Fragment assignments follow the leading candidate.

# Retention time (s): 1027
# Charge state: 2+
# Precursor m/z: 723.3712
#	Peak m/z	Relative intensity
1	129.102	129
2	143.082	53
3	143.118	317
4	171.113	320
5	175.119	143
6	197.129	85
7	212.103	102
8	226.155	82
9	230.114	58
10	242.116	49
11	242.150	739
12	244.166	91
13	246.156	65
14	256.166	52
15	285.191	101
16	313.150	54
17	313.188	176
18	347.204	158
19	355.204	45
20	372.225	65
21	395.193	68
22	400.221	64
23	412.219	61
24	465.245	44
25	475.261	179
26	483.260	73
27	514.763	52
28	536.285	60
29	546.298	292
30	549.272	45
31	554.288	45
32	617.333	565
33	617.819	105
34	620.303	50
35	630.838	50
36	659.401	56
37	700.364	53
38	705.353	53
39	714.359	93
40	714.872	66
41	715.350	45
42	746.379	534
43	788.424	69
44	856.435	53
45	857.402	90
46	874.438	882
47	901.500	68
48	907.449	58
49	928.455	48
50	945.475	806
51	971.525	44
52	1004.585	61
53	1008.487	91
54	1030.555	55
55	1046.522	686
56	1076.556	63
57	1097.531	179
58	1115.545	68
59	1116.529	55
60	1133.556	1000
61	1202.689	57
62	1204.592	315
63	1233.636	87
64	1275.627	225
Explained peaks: y1 +R at 175.119, y2 +A at 246.156, y3 +T at 347.204, y4 +Q at 475.261, y5 +A at 546.298, y6 +A at 617.333, y7 +E at 746.379, y8 +Q at 874.438, y9 +A at 945.475, y10 +T at 1046.522, y11 +S at 1133.556, y12 +A at 1204.592, y13 +A at 1275.627, b2 +GI at 171.113, b3 +A at 242.150, b4 +A at 313.188, b5 +S at 400.221, b8 +TAQ at 700.364, y8-H2O at 856.435, y9-NH3 at 928.455, y10-H2O++ at 514.763, y11-H2O at 1115.545, y11-NH3 at 1116.529, b6-H2O at 483.260, b7-H2O at 554.288, a2 at 143.118, a4 at 285.191, a5 at 372.225, precursor-H2O++ at 714.359, int(AA) at 143.082, int(QT-H2O) at 212.103, int(QT) at 230.114, int(IAA) at 256.166
Leading candidate: GIAASTAQEAAQTAR [0.99]
Modified residues: none
Intensity explained: 80%
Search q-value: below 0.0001
Organism: Akkermansia muciniphila
Precursor neutral mass: 1444.728 Da

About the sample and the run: The sample is from Akkermansia muciniphila ATCC BAA-835. Sample conditions: strain: MucT (ATCC BAA-835); material: cells; medium: basal medium; treatment: vehicle control; time: 12 h. The protease here was trypsin. Instrument: Orbitrap Exploris 480, HCD.